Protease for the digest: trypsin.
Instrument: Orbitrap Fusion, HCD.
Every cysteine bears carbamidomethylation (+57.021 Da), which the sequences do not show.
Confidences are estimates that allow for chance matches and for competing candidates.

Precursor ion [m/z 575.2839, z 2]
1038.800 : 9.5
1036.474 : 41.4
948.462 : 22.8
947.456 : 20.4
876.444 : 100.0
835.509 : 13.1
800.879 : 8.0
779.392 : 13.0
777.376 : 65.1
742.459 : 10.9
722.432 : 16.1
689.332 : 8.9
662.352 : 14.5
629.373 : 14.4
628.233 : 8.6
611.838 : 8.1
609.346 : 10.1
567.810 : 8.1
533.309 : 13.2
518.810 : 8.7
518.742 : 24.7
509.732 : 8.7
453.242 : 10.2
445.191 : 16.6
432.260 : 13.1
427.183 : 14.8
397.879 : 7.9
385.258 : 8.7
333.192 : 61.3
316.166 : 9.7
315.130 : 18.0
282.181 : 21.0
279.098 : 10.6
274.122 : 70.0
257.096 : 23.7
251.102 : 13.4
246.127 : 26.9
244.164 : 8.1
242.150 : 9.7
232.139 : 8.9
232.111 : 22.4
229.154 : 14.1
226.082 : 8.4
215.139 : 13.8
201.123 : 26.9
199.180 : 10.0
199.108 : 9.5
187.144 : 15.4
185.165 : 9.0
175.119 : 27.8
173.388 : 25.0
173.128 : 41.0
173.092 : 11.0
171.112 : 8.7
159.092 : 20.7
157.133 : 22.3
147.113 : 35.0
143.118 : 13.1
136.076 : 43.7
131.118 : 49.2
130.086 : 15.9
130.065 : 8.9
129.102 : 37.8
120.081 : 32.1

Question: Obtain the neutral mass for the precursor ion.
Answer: The value is 1148.553 Da, the product of (m/z − 1.00728) and 2.

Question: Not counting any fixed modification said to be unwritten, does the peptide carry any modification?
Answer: Modifications to report: none.

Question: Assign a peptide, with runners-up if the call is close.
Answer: LCVDETVWK (99%)

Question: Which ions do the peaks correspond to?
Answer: 147.113 y1, 333.192 y2, 432.260 y3, 533.309 y4, 662.352 y5, 777.376 y6, 876.444 y7, 1036.474 y8, 518.742 y8^2, 274.122 b2, 129.102 y1-H2O, 130.086 y1-NH3, 316.166 y2-NH3, 509.732 y8-H2O^2, 246.127 a2, 445.191 int(VDET), 159.092 W immonium